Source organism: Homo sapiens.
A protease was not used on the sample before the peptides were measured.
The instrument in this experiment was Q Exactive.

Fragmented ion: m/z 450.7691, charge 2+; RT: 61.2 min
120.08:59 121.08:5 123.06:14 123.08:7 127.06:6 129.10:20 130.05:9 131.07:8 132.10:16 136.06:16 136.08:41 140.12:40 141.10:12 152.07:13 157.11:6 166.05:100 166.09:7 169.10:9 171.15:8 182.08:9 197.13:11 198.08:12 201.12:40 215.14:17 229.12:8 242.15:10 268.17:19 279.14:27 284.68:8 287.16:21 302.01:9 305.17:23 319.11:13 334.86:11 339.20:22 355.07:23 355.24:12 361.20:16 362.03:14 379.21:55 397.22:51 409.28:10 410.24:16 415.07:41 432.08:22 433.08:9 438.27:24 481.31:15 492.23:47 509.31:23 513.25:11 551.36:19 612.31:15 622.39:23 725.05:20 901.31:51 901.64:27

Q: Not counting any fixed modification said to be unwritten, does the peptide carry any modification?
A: Reportable modification: yes; oxidation on M9.

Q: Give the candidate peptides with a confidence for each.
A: APVAAVLLM(+15.99)
Confidence: almost certain

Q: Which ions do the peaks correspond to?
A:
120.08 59 unassigned
121.08 5 unassigned
123.06 14 unassigned
123.08 7 unassigned
127.06 6 unassigned
129.10 20 unassigned
130.05 9 unassigned
131.07 8 unassigned
132.10 16 unassigned
136.06 16 unassigned
136.08 41 unassigned
140.12 40 unassigned
141.10 12 a2
152.07 13 unassigned
157.11 6 unassigned
166.05 100 y1
166.09 7 unassigned
169.10 9 b2
171.15 8 unassigned
182.08 9 unassigned
197.13 11 unassigned
198.08 12 unassigned
201.12 40 unassigned
215.14 17 y2-CH4SO
229.12 8 unassigned
242.15 10 internal-VAA
268.17 19 b3
279.14 27 y2
284.68 8 unassigned
287.16 21 unassigned
302.01 9 unassigned
305.17 23 unassigned
319.11 13 unassigned
334.86 11 unassigned
339.20 22 b4
355.07 23 unassigned
355.24 12 internal-AAVL
361.20 16 unassigned
362.03 14 unassigned
379.21 55 unassigned
397.22 51 unassigned
409.28 10 unassigned
410.24 16 b5
415.07 41 unassigned
432.08 22 unassigned
433.08 9 unassigned
438.27 24 internal-PVAAV
481.31 15 a6
492.23 47 unassigned
509.31 23 b6
513.25 11 unassigned
551.36 19 internal-PVAAVL
612.31 15 unassigned
622.39 23 b7
725.05 20 unassigned
901.31 51 unassigned
901.64 27 unassigned

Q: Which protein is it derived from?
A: TBC1 domain family member 10B (TBC1D10B, Q4KMP7), residues 449 to 457.

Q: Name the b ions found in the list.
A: b2, b3, b4, b5, b6 and b7.

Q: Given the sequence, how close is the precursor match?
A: By calculation the m/z is 450.7648, which means an error of +9.6 ppm.